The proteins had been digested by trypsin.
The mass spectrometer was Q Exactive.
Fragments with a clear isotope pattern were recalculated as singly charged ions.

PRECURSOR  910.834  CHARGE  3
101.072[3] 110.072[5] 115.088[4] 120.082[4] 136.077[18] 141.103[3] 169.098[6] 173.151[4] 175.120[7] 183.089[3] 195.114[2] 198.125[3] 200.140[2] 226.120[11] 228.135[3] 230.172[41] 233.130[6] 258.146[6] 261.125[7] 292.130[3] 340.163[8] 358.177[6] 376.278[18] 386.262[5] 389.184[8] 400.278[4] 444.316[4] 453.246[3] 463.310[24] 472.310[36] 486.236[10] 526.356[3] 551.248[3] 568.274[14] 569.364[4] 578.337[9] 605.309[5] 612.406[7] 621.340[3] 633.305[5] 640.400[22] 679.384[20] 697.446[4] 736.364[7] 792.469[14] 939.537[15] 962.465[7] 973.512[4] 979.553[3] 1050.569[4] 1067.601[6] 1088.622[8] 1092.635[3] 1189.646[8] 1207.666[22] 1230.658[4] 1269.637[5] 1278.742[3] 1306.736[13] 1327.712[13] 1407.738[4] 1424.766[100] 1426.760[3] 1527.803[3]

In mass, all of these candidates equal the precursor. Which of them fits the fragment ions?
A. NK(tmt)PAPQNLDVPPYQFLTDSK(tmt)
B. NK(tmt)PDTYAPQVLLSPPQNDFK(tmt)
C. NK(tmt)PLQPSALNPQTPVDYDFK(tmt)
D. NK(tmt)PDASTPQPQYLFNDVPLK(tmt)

NK(tmt)PAPQNLDVPPYQFLTDSK(tmt), labeled A. Matches (b and y ions) = 17 for A, 3 for B, 3 for C and 3 for D.

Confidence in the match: very strong
Identified fragments: Q immonium = 101.072, F immonium = 120.082, Y immonium = 136.077, PA-CO internal = 141.103, PA internal = 169.098, PP internal = 195.114, PQ-CO internal = 198.125, NL-CO internal = 200.140, PQ internal = 226.120, NL internal = 228.135, whole tag = 230.172, PY-CO internal = 233.130, PY internal = 261.125, YQ internal = 292.130, PQN internal = 340.163, PPY internal = 358.177, y1 = 376.278, PYQ internal = 389.184, a2 = 444.316, PQNL internal = 453.246, y2 = 463.310, b2 = 472.310, PPYQ internal = 486.236, K(tmt)PA internal = 526.356, PQNLD internal = 568.274, b3 = 569.364, y3 = 578.337, a4 = 612.406, PAPQNL internal = 621.340, PPYQF internal = 633.305, b4 = 640.400, y4 = 679.384, y5 = 792.469, y6 = 939.537, b7 = 979.553, y7-NH3 = 1050.569, y7 = 1067.601, b8 = 1092.635, b9-H2O = 1189.646, b9 = 1207.666, y8 = 1230.658, a10 = 1278.742, b10 = 1306.736, y9 = 1327.712, y10-NH3 = 1407.738, y10 = 1424.766